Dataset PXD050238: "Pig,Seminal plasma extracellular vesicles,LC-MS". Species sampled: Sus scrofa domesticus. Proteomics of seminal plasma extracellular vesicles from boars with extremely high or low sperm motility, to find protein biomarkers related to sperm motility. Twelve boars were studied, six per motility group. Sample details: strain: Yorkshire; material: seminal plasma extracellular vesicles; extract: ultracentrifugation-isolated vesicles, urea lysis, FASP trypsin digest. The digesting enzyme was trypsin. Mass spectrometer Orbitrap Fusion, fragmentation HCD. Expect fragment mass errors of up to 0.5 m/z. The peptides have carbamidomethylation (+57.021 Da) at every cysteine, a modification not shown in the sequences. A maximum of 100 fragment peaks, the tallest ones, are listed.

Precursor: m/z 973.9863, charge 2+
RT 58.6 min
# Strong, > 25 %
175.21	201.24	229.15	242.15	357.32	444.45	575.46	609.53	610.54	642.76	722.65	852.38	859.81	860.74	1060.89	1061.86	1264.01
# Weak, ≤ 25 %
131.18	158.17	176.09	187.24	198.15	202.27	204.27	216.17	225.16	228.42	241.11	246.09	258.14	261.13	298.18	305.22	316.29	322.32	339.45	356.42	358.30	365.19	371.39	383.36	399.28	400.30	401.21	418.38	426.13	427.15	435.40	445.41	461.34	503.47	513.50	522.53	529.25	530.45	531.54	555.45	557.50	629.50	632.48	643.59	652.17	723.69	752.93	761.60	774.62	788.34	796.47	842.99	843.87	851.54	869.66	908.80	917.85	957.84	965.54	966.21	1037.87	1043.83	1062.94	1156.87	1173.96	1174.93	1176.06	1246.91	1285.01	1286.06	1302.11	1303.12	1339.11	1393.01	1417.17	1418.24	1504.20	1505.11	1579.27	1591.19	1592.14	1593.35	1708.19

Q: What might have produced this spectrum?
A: DLQSSDQLSNHISSLFR
Assignment confidence: 0.99
Other candidates: none found

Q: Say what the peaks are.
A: 175.21 is y1; 201.24 is a2; 229.15 is b2; 305.22 is y2-17; 322.32 is y2; 339.45 is b3-18; 357.32 is b3; 358.30 is b3 M+1; 418.38 is y3-17; 435.40 is y3; 444.45 is b4; 445.41 is b4 M+1; 503.47 is a5; 513.50 is b5-18; 522.53 is y4; 531.54 is b5; 609.53 is y5; 610.54 is y5 M+1; 629.50 is b6-17; 722.65 is y6; 774.62 is b7; 859.81 is y7; 869.66 is b8-18; 1060.89 is y9; 1061.86 is y9 M+1; 1173.96 is y10; 1504.20 is y13; 1505.11 is y13 M+1

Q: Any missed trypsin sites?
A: No missed sites.